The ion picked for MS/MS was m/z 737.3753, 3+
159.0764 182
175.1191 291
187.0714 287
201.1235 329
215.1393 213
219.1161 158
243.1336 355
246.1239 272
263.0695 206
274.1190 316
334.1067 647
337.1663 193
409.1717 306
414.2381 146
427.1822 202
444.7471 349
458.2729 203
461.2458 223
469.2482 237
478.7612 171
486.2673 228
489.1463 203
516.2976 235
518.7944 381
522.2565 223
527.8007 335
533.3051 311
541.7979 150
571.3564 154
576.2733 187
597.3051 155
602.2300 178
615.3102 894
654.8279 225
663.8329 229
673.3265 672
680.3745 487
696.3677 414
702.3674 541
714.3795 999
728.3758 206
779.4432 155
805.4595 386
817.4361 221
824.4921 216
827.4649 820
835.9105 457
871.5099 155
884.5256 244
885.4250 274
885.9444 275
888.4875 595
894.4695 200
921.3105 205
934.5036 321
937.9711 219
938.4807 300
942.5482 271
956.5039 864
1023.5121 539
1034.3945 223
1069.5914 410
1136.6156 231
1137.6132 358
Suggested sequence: [Carbamidomethyl]-EVDKPFLMAVEDVFSITGR, probability 35%
Annotation:
ion	m/z
a1	159.0764
y1	175.1191
b1	187.0714
y5	533.3051
y6	680.3745
y7	779.4432
y8	894.4695
y9	1023.5121

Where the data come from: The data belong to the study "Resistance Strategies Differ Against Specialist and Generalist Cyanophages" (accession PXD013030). Experimental condition: organism: Synechococcus; treatment: cyanophage infection. The sample was digested using trypsin. Instrument: Q Exactive (fragmentation by HCD).